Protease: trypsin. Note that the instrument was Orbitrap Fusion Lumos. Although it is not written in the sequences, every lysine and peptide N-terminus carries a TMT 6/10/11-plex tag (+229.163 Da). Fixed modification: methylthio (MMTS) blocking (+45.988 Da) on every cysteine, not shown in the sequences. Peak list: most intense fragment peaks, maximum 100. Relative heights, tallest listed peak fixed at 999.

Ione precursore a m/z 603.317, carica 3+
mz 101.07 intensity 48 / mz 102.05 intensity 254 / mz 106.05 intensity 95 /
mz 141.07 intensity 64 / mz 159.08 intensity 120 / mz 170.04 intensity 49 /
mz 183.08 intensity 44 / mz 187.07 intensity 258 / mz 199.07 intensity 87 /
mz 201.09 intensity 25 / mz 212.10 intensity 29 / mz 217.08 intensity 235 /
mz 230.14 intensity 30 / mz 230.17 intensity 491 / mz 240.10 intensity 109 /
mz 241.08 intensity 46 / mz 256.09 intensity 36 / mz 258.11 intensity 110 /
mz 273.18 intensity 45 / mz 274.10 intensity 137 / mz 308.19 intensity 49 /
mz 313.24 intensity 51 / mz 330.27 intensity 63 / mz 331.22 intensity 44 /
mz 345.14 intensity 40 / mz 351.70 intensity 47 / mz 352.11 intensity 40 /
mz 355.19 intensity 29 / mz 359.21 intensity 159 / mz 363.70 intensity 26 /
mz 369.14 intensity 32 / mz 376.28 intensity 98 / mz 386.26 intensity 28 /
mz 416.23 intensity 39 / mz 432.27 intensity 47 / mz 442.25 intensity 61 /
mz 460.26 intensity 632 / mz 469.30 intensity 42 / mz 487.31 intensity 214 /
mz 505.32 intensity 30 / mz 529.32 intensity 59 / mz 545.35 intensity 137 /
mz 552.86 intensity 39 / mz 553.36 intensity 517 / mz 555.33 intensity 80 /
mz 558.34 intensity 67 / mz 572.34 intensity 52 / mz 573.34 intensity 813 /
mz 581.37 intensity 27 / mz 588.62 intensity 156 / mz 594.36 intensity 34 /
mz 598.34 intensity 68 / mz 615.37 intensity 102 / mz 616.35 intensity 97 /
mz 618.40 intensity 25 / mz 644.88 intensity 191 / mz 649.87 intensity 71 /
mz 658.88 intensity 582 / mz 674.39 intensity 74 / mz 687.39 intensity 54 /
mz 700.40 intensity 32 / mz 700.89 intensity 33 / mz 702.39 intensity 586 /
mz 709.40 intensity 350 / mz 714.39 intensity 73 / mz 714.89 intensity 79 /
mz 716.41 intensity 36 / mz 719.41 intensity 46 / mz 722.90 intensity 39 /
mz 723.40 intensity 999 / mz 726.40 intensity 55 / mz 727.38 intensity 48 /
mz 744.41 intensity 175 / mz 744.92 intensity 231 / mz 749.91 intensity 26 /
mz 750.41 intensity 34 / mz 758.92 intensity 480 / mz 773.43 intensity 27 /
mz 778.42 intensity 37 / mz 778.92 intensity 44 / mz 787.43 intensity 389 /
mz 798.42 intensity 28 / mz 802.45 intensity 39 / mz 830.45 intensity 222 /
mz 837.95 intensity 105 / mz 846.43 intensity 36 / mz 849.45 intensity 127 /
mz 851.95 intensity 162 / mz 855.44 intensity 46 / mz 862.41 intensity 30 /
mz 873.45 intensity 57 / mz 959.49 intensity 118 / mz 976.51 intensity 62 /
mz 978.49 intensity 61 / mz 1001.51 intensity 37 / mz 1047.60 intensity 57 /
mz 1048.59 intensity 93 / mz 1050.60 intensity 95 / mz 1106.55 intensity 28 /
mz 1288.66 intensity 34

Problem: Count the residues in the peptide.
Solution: Residues: 12.

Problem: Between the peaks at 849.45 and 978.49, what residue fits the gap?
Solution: The gap equals 129.04 and corresponds to glutamate (E), which has a residue mass of 129.04.

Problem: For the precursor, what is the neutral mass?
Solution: The neutral mass is 1806.929 Da, from (m/z − 1.00728) × 3.

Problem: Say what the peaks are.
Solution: y1 at 106.05; y6 at 849.45; y7 at 978.49; y8 at 1106.55; b1 at 359.21; b2 at 460.26; b3 at 573.34; b4 at 702.39; b5 at 830.45; b6 at 959.49; b7^2+ at 658.88; b8^2+ at 723.40; b9^2+ at 758.92; b10^2+ at 787.43; b11^2+ at 851.95; y2-H2O at 217.08; y3-H2O at 274.10; y4-H2O at 345.14; b2-H2O at 442.25; b3-H2O at 555.33; b7-H2O^2+ at 649.87; b8-H2O^2+ at 714.39; b8-NH3^2+ at 714.89; b9-H2O^2+ at 749.91; b9-NH3^2+ at 750.41; b10-H2O^2+ at 778.42; b10-NH3^2+ at 778.92; a1 at 331.22; a2 at 432.27; a3 at 545.35; a4 at 674.39; a5 at 802.45; internal GE-CO at 159.08; internal GE at 187.07; internal Q[+0.9840]A at 201.09; internal EQ-H2O at 240.10; internal EQ at 258.11; internal EK-H2O at 469.30; internal EK at 487.31; internal KQ[+0.9840]A at 558.34; internal EKQ[+0.9840]-H2O at 598.34; internal QEK at 615.37; internal EKQ[+0.9840] at 616.35; internal EKQ[+0.9840]A at 687.39; internal EQEK at 744.41; immonium Q at 101.07; immonium E at 102.05; whole tag at 230.17

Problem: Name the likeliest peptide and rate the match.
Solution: ETIEQEKQ[+0.9840]AGES - 99%

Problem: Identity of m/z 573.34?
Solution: m/z 573.34: b3, the first 3 residues (ETI), charge 1+.

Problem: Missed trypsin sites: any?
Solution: 1; cleavage was missed after K7.

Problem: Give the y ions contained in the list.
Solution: y1, y6, y7 and y8.

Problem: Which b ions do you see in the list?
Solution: b1, b2, b3, b4, b5, b6, b7, b8, b9, b10 and b11.